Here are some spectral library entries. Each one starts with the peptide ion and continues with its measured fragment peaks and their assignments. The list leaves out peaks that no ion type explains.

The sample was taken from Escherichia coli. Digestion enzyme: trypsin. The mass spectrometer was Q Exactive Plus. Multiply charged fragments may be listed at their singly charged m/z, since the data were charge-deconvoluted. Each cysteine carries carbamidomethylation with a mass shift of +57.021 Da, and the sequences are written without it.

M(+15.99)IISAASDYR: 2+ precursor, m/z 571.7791
159.076	10	internal SA
175.119	7	y1+
233.132	100	a2+
261.126	27	b2+
338.183	9	y2+
374.211	15	b3+
682.321	15	y6+
769.346	60	y7+
882.434	100	y8+
Estimated probability: 99%